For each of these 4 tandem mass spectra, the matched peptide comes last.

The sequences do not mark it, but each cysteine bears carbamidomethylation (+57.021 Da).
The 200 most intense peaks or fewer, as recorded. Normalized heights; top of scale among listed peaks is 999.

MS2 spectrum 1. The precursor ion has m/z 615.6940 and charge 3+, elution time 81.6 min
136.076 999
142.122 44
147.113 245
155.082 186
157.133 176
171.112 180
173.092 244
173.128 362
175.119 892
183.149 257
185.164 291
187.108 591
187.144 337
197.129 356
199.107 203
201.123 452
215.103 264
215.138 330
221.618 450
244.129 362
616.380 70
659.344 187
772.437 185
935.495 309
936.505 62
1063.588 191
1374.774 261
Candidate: ITAALPTIKYILEQGGR with an M+1 precursor [0.90]
Fragment ions: 136.076 = imm Y | 155.082 = int TA-H2O | 171.112 = int PT-CO | 173.092 = int TA | 175.119 = y1 | 187.144 = a2 | 197.129 = b2-H2O | 199.107 = int PT | 215.138 = b2 | 244.129 = int TAA | 659.344 = y6 | 772.437 = y7 | 935.495 = y8 | 936.505 = y8 iso1 | 1063.588 = y9 | 1374.774 = y12

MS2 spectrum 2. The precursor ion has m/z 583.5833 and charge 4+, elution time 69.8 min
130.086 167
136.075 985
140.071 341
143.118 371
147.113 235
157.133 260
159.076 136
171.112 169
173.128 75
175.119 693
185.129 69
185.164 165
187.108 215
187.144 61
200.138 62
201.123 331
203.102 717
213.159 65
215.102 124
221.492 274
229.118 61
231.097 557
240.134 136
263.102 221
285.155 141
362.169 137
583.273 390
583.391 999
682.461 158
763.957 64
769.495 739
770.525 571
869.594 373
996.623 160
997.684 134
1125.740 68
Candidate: TEFDVVLASAGDQKVGVIKVVR with an M+1 precursor [0.90]
Fragment ions: 175.119 = y1 | 203.102 = a2 | 231.097 = b2 | 362.169 = int FDV | 763.957 = y15^2 | 770.525 = y7 | 869.594 = y8 | 997.684 = y9 | 1125.740 = y10

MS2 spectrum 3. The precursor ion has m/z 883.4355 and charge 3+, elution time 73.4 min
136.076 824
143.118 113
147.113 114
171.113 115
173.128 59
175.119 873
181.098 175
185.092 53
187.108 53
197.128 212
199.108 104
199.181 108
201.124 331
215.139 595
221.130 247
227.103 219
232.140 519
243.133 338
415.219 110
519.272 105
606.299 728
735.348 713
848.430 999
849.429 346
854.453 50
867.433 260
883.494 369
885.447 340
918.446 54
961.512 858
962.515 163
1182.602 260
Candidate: EILDSRGNPTVECDVLLESGVMGR with an M+2 precursor [0.90]
Fragment ions: 171.113 = int PT-CO | 173.128 = int TV-CO | 175.119 = y1 | 181.098 = int PT-H2O | 199.108 = int PT | 201.124 = int TV | 215.139 = a2 | 232.140 = y2 | 243.133 = b2 | 519.272 = y5 | 606.299 = y6 | 735.348 = y7 | 848.430 = y8 | 849.429 = y8 iso1 | 867.433 = b8-H2O | 885.447 = b8 | 961.512 = y9 | 962.515 = y9 iso1 | 1182.602 = b11

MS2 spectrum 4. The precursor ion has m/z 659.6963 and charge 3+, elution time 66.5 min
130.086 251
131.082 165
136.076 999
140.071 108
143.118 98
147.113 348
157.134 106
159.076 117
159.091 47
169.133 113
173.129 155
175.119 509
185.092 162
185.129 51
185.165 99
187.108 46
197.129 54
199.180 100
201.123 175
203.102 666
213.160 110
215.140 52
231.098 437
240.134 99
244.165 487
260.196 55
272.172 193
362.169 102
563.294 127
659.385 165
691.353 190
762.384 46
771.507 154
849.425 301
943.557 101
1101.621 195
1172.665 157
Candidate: TEFDVVLASAGDQKVGVIK with an M+1 precursor [0.90]
Fragment ions: 130.086 = y1-NH3 | 147.113 = y1 | 203.102 = a2 | 231.098 = b2 | 260.196 = y2 | 362.169 = int FDV | 771.507 = y7 | 943.557 = y9 | 1101.621 = y11 | 1172.665 = y12

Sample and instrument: Protein digestion was performed with trypsin. Spectra from Q Exactive.